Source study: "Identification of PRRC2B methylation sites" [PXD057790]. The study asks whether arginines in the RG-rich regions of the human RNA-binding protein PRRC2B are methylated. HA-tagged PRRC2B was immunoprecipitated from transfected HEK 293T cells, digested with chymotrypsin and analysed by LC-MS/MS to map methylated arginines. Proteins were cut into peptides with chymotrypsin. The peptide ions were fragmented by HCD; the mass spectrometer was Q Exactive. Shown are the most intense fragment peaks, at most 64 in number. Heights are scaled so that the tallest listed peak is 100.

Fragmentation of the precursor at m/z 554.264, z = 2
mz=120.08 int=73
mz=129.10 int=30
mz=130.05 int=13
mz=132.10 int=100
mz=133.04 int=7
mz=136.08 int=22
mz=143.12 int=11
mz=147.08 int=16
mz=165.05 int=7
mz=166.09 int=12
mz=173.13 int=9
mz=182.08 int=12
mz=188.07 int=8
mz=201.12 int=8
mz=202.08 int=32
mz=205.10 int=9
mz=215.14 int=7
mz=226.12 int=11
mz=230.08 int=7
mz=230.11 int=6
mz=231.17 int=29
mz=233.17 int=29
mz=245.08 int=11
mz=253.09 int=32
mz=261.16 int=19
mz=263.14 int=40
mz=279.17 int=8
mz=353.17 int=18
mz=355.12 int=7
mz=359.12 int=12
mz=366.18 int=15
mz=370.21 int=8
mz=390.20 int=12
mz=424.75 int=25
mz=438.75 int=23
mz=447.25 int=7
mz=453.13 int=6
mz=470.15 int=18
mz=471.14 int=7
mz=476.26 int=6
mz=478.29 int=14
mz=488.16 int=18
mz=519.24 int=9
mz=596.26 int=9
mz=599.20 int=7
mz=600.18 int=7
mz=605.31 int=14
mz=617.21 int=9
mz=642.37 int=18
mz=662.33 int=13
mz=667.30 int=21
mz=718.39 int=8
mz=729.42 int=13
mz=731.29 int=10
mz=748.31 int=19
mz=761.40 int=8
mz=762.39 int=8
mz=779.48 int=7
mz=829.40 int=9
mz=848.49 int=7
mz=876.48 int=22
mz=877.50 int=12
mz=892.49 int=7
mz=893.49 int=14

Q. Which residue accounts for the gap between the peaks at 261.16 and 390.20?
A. The observed gap, 129.04, agrees with the residue mass of glutamate (E), 129.04.

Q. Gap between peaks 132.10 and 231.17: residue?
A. The residue matching the gap of 99.07 is valine (V), residue mass 99.07.

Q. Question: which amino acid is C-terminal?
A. Leucine or isoleucine, written L/I.

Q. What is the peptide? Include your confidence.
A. FIEENDEVL
Certainty: confident, 99%

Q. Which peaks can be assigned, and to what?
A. 132.10: y1 | 120.08: imm. F | 231.17: y2 | 233.17: a2 | 261.16: b2 | 748.31: b6 | 488.16: int EEND | 359.12: int END | 390.20: b3 | 731.29: b6-NH3 | 519.24: b4

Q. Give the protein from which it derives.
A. Small ribosomal subunit protein uS12 (RPS23, P62266), residues 93 to 101.

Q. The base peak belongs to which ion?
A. m/z 132.10 represents y1, namely the last residue (L), charge 1+.

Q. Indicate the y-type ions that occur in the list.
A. y1 and y2.

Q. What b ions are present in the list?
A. b2, b3, b4 and b6.